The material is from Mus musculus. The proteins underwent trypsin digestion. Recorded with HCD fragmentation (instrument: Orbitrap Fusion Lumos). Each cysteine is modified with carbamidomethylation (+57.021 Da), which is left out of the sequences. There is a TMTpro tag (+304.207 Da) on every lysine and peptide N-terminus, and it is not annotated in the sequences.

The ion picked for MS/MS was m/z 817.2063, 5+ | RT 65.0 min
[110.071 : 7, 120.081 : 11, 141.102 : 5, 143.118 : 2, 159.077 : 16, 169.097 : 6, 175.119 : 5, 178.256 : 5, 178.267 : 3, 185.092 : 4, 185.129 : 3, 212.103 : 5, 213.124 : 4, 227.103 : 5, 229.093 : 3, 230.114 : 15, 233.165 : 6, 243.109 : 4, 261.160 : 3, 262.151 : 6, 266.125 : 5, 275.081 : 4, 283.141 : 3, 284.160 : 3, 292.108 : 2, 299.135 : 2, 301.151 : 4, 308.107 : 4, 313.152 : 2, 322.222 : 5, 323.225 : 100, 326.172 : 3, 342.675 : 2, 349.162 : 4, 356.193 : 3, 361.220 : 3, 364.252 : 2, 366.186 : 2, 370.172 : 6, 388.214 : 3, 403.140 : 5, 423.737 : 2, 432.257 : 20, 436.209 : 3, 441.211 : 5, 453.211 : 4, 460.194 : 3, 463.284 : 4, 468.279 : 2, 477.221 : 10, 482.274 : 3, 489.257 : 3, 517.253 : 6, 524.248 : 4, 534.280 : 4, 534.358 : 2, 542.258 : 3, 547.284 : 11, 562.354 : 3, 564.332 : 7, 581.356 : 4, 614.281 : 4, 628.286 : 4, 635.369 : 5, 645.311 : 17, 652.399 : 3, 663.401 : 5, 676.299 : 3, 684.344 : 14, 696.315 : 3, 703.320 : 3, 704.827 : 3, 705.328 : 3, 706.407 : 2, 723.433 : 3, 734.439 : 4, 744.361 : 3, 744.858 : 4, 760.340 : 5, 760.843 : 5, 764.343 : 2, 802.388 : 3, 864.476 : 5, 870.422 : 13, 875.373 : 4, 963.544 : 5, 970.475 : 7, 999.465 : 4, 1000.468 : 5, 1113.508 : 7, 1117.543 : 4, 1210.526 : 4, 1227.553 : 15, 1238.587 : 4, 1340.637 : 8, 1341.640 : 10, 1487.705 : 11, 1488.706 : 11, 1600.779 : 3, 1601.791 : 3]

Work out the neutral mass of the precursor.
(m/z − 1.00728) × 5 = 4080.995 Da.

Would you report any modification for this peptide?
No, nothing to report.

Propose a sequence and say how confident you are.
{"SAAATSAVPAPNHQPEVFCNQIFINNEWHDAVSR": 0.98}

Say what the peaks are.
110.071 H immonium
120.081 F immonium
175.119 y1
262.151 y2
283.141 internal APN
326.172 internal PEV
342.675 y6^2+
349.162 internal PNH
356.193 internal NQI
361.220 y3
364.252 a1
403.140 internal CNQ
432.257 y4
463.284 b2
477.221 internal PNHQ
517.253 internal PAPNH
547.284 y5
614.281 y10^2+
645.311 internal PAPNHQ
684.344 y6
703.320 internal PNHQPE
706.407 b5
744.361 y12^2+
744.858 y12^2+ M+1
864.476 b7
870.422 y7
963.544 b8
999.465 y8
1000.468 y8 M+1
1113.508 y9
1210.526 y10-NH3
1227.553 y10
1340.637 y11
1341.640 y11 M+1
1487.705 y12
1488.706 y12 M+1
1600.779 y13
1601.791 y13 M+1

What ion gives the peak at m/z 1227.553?
That's y10 at m/z 1227.553, in other words the last 10 residues (NNEWHDAVSR), charge 1+.

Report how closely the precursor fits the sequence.
Referenced to the computed m/z of 817.2038, the error is +3.1 ppm.

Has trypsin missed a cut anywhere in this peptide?
The peptide contains none.